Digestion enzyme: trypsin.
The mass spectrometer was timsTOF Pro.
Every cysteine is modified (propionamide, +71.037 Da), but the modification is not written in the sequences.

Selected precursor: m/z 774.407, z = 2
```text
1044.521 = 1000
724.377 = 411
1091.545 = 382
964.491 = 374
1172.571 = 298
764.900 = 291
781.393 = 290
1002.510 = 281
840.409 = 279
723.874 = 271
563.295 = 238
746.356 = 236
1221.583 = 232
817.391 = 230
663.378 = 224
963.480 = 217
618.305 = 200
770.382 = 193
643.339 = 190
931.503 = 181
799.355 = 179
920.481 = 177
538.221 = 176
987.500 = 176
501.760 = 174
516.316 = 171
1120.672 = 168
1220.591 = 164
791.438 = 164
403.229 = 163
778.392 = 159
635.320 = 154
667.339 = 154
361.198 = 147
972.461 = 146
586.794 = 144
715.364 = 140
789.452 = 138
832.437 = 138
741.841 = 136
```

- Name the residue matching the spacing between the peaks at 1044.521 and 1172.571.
  Between the peaks lies a gap of 128.050, matching glutamine (Q), for which the residue mass is 128.059.

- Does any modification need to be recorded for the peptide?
  No reportable modification.

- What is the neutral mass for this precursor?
  1546.799 Da = 2 × (m/z − 1.00728).

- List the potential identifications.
  1. YVLQGGLAQQEWR: firm, 99%

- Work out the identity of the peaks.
  y9+ = 1044.52 | y10+ = 1172.57 | y5+ = 746.36 | y6+ = 817.39 | y4+ = 618.31 | y11++ = 643.34 | y8+ = 987.50 | y2+ = 361.20 | y10++ = 586.79

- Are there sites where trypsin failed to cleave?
  Missed cleavages: none.

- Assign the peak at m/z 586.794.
  The ion y10++ gives the peak at m/z 586.794; it corresponds to the last 10 residues (QGGLAQQEWR), charge 2+.

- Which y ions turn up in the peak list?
  y2, y4, y5, y6, y8, y9, y10 and y11.